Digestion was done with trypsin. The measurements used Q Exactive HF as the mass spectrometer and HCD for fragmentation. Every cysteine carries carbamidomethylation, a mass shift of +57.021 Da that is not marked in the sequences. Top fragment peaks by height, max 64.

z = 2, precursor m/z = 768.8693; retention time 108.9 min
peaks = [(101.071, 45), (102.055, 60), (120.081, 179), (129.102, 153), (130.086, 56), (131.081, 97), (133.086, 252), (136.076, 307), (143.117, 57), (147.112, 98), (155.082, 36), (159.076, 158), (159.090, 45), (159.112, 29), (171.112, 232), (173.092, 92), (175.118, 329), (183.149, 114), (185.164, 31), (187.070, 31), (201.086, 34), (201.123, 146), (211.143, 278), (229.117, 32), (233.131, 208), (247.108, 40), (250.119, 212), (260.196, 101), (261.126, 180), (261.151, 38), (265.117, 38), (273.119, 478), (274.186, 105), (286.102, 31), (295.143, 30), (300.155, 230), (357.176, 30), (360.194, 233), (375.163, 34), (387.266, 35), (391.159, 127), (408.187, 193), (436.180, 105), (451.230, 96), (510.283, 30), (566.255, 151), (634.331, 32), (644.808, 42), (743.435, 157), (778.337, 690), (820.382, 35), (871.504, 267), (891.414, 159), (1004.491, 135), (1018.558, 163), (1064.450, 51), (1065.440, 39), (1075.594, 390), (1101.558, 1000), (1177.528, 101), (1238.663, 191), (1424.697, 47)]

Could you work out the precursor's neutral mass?
The expression (m/z − 1.00728) × 2 evaluates to 1535.724 Da.

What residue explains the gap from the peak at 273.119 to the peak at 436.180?
The residue matching the gap of 163.061 is tyrosine (Y), residue mass 163.063.

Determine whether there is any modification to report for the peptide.
No, none to report.

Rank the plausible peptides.
SANYPLIPDDFER
Probability correct: 99%

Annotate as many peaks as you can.
immonium E 102.06; immonium F 120.08; a2 131.08; immonium Y 136.08; b2 159.08; y1 175.12; int PL-CO 183.15; int PL 211.14; b3 273.12; int NYP 375.16; a4 408.19; b4 436.18; y3 451.23; y4 566.26; y6 778.34; y7 891.41; y8 1004.49; y9 1101.56

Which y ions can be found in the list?
y1, y3, y4, y6, y7, y8 and y9.

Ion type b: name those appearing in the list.
b2, b3 and b4.

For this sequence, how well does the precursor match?
The m/z should be 768.8701 in theory, so the error is -1.0 ppm.

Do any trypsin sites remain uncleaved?
No site was missed.